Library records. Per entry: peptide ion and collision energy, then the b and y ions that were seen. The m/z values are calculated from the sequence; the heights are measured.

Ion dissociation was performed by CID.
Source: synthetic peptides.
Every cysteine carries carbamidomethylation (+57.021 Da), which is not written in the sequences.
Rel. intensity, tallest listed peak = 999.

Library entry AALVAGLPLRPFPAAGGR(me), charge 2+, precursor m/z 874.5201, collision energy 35
{246.156, 10} y2
{256.166, 70} b3
{303.178, 40} y3
{355.234, 110} b4
{374.215, 40} y4
{426.271, 80} b5
{445.252, 20} y5
{471.767, 60} y9++
{483.293, 240} b6
{528.309, 30} y10++
{542.305, 160} y6
{576.835, 320} y11++
{596.377, 200} b7
{603.872, 40} b12++
{633.378, 160} y12++
{661.888, 160} y13++
{687.916, 30} b14++
{689.373, 60} y7
{693.429, 50} b8
{697.407, 150} y14++
{723.435, 60} b15++
{746.941, 120} y15++
{751.946, 70} b16++
{780.456, 50} b17++
{786.426, 999} y8
{803.483, 220} y16++
{806.513, 40} b9
{839.002, 80} y17++
{942.527, 30} y9
{962.615, 410} b10
{1055.611, 30} y10
{1059.667, 40} b11
{1152.664, 200} y11
{1206.736, 300} b12
{1265.748, 50} y12
{1303.788, 10} b13
{1322.769, 70} y13
{1374.826, 110} b14
{1393.806, 20} y14
{1445.863, 90} b15
{1502.884, 50} b16
{1559.906, 370} b17

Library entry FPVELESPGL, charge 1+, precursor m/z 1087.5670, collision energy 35
{344.197, 20} b3
{373.208, 50} y4
{473.239, 100} b4
{586.324, 210} b5
{615.335, 40} y6
{715.366, 609} b6
{744.377, 60} y7
{802.398, 999} b7
{843.446, 20} y8
{899.451, 80} b8
{940.499, 30} y9
{956.472, 220} b9

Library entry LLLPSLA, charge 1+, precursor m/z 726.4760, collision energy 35
{290.171, 20} y3
{387.224, 999} y4
{500.308, 180} y5
{524.344, 80} b5
{613.392, 50} y6
{637.428, 799} b6

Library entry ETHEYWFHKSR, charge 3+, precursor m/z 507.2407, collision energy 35
{231.098, 20} b2
{262.151, 50} y2
{264.156, 90} y4++
{337.690, 70} y5++
{368.156, 20} b3
{390.246, 110} y3
{430.730, 999} y6++
{497.199, 50} b4
{512.262, 150} y7++
{527.305, 120} y4
{565.738, 20} b8++
{576.783, 370} y8++
{629.786, 10} b9++
{645.312, 250} y9++
{673.302, 10} b10++
{674.373, 60} y5
{695.836, 10} y10++
{846.342, 20} b6

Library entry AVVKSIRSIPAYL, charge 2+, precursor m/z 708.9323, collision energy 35
{270.181, 20} b3
{295.165, 140} y2
{463.255, 559} y4
{485.308, 20} b5
{526.335, 30} b10++
{561.853, 100} b11++
{574.345, 70} y10++
{576.339, 639} y5
{598.392, 20} b6
{623.880, 170} y11++
{643.385, 400} b12++
{663.371, 20} y6
{673.414, 40} y12++
{754.493, 40} b7
{819.472, 50} y7
{841.525, 30} b8
{932.556, 60} y8
{954.609, 999} b9
{1019.588, 240} y9
{1122.699, 60} b11
{1147.683, 60} y10
{1246.752, 20} y11

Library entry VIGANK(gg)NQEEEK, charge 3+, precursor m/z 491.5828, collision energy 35
{213.160, 200} b2
{276.155, 20} y2
{405.198, 10} y3
{406.225, 10} b7++
{455.261, 10} b5
{470.254, 10} b8++
{509.744, 20} y7++
{534.241, 30} y4
{566.765, 20} y8++
{599.297, 10} b10++
{602.284, 20} y9++
{630.794, 999} y10++
{662.299, 10} y5
{687.336, 70} y11++
{776.342, 20} y6

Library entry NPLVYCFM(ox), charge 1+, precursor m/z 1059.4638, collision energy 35
{313.122, 120} y2
{325.187, 90} b3
{424.255, 180} b4
{473.152, 220} y3
{587.319, 240} b5
{636.216, 999} y4
{735.284, 230} y5
{747.349, 270} b6
{848.368, 160} y6
{894.418, 470} b7
{945.421, 390} y7

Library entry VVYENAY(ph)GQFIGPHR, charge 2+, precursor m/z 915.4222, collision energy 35
{312.178, 20} y2
{362.207, 40} b3
{409.231, 130} y3
{466.252, 999} y4
{491.250, 20} b4
{577.761, 40} y9++
{579.336, 260} y5
{605.293, 20} b5
{613.279, 20} y10++
{670.301, 110} y11++
{676.330, 50} b6
{726.405, 420} y6
{734.822, 60} y12++
{816.354, 679} y13++
{854.463, 110} y7
{865.888, 500} y14++
{976.381, 40} b8
{1104.440, 90} b9
{1154.514, 340} y9
{1225.551, 190} y10
{1251.508, 130} b10
{1339.594, 210} y11
{1364.592, 170} b11
{1421.614, 60} b12
{1468.637, 40} y12
{1631.700, 50} y13
{1655.725, 40} b14

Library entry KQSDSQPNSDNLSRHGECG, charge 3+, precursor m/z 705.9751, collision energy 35
{236.070, 59} y2
{257.161, 24} b2
{365.113, 12} y3
{401.667, 35} y7++
{422.134, 24} y4
{458.209, 35} y8++
{459.220, 82} b4
{515.230, 176} y9++
{546.252, 35} b5
{559.193, 129} y5
{572.744, 35} y10++
{616.260, 82} y11++
{657.800, 141} b12++
{673.281, 24} y12++
{674.310, 176} b6
{715.294, 71} y6
{721.807, 529} y13++
{771.363, 35} b7
{779.366, 141} b14++
{785.837, 24} y14++
{802.326, 282} y7
{829.353, 494} y15++
{847.896, 270} b15++
{876.406, 106} b16++
{885.406, 35} b8
{886.866, 82} y16++
{915.410, 82} y8
{930.382, 999} y17++
{940.928, 329} b17++
{994.412, 658} y18++
{1029.453, 94} y9
{1087.465, 118} b10
{1144.480, 35} y10
{1201.508, 24} b11
{1231.512, 35} y11
{1442.608, 47} y13

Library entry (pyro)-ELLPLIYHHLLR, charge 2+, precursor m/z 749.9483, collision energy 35
{288.203, 30} y2
{338.207, 30} b3
{401.287, 60} y3
{435.260, 150} b4
{476.280, 60} y7++
{532.822, 30} y8++
{538.346, 240} y4
{548.344, 200} b5
{549.808, 50} b9++
{581.348, 999} y9++
{637.890, 90} y10++
{661.428, 90} b6
{662.892, 30} b11++
{675.405, 350} y5
{824.492, 20} b7
{838.468, 779} y6
{951.552, 310} y7
{961.551, 70} b8
{1064.636, 60} y8
{1098.609, 40} b9
{1161.689, 110} y9
{1211.693, 40} b10
{1324.778, 60} b11

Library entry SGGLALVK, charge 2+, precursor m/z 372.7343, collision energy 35
{145.061, 300} b2
{147.113, 280} y1
{202.082, 120} b3
{246.181, 160} y2
{272.197, 10} y5++
{300.708, 50} y6++
{315.166, 230} b4
{329.218, 50} y7++
{359.265, 170} y3
{386.203, 60} b5
{430.302, 609} y4
{499.287, 120} b6
{543.386, 150} y5
{598.356, 280} b7
{600.408, 999} y6
{657.429, 240} y7

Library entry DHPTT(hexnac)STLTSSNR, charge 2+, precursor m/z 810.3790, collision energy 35
{253.093, 659} b2
{289.162, 20} y2
{350.146, 30} b3
{376.194, 50} y3
{433.222, 20} y8++
{451.194, 40} b4
{463.226, 70} y4
{564.274, 170} y5
{677.358, 80} y6
{684.336, 300} y11++
{723.323, 50} b12++
{752.866, 340} y12++
{755.321, 50} b5
{778.405, 140} y7
{865.437, 80} y8
{1056.484, 70} b8
{1157.532, 40} b9
{1169.564, 40} y9
{1244.564, 10} b10
{1270.612, 70} y10
{1367.665, 999} y11
{1445.639, 30} b12